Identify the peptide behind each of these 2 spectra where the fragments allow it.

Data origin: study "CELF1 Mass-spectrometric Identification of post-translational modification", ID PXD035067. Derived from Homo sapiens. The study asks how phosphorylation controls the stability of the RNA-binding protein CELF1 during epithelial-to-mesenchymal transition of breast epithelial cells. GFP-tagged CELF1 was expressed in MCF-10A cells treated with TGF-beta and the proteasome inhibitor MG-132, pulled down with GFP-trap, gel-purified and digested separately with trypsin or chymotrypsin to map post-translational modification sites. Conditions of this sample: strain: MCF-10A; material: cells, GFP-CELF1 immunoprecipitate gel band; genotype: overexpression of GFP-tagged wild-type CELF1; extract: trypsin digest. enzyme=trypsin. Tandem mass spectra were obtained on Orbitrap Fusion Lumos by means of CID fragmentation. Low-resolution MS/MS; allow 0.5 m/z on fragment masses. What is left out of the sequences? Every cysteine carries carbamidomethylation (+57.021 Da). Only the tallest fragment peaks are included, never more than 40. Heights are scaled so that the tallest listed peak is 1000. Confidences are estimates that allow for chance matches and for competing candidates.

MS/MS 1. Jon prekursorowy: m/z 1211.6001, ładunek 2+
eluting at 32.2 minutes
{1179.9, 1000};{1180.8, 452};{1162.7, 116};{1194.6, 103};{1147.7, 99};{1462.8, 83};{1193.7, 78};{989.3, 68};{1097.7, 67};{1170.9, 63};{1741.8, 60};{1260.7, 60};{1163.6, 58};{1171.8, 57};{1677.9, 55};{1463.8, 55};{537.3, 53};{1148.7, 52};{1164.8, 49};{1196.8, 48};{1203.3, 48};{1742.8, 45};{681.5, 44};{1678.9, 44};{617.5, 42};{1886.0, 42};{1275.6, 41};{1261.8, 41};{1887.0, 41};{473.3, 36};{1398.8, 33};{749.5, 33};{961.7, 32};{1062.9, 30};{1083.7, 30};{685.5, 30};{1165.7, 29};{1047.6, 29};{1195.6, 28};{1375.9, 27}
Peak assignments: 537.3 is y5, 749.5 is y7, 961.7 is y9, 1147.7 is y11, 1260.7 is y12, 1375.9 is y13, 1462.8 is y14, 1677.9 is y16, 1047.6 is b10, 1162.7 is b11, 1275.6 is b12, 1886.0 is b18, 1148.7 is y11 isotope, 1163.6 is b11 isotope, 1261.8 is y12 isotope, 1463.8 is y14 isotope, 1678.9 is y16 isotope, 1887.0 is b18 isotope
Putative peptide: AMQDAEVSKSDIGEVILVGGM(+15.99)TR
Chance of being right: 0.90
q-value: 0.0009; Source protein: Stress-70 protein, mitochondrial (HSPA9, P38646); Precursor neutral mass: 2421.186 Da

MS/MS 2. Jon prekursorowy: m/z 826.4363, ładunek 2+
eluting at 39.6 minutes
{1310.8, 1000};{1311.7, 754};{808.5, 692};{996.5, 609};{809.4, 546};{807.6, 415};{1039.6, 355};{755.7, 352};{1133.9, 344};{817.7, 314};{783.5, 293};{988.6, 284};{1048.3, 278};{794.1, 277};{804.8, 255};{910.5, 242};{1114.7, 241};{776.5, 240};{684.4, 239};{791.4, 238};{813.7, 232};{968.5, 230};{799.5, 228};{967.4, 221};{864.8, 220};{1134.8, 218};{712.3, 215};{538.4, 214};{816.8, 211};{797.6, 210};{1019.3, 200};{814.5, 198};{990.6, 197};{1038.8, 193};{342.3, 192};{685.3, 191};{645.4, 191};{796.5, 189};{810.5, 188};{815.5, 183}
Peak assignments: 538.4 is y4, 1039.6 is y8, 1310.8 is y11, 755.7 is y13^2, 342.3 is b4, 1114.7 is b11, 817.7 is parent-H2O^2, 1311.7 is y11 isotope
Putative peptide: AAQAPSSFQLLYDLK
Chance of being right: 0.40
Precursor neutral mass: 1650.858 Da